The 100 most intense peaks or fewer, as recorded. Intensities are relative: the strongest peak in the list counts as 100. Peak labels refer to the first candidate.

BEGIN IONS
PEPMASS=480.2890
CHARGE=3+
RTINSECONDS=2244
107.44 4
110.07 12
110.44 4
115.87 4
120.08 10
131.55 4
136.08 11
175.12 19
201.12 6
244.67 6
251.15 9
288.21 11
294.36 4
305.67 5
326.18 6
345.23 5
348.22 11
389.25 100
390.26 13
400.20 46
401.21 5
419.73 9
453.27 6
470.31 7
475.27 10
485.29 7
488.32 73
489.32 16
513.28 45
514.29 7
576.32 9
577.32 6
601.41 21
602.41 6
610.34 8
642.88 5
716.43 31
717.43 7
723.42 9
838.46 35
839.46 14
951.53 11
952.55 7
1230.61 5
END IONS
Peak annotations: 110.07 is imm(H), 136.08 is imm(Y), 175.12 is y1, 201.12 is VT internal, 244.67 is y4++, 251.15 is HL internal, 288.21 is y2, 305.67 is b5++, 389.25 is y3, 390.26 is y3 13C, 400.20 is b3, 401.21 is b3 13C, 419.73 is b7++, 470.31 is y4-H2O, 485.29 is a4, 488.32 is y4, 489.32 is y4 13C, 513.28 is b4, 514.29 is b4 13C, 576.32 is b10++, 601.41 is y5, 602.41 is y5 13C, 610.34 is b5, 716.43 is y6, 723.42 is b6, 838.46 is b7, 839.46 is b7 13C, 951.53 is b8
Best hit: YVHLPLDLVTLR
Assignment confidence: secure
Modified residues: none; Share of listed intensity explained: 85%; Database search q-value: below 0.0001; From protein: Diphosphate--fructose-6-phosphate 1-phosphotransferase (C3Y92_15425, A0A4P6HPC6); Observed mass: 1437.845 Da

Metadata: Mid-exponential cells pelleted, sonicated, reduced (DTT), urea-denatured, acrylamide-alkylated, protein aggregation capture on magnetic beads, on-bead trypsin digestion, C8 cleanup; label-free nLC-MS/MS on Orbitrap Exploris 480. Experimental condition: material: cells; genotype: wild type; treatment: electron donor: methanol; dose: 20 mM; medium: sulfate basal medium with cobalt and vitamin B12; time: mid-exponential phase. Digestion protease: trypsin. Instrument and fragmentation method: Orbitrap Exploris 480, HCD.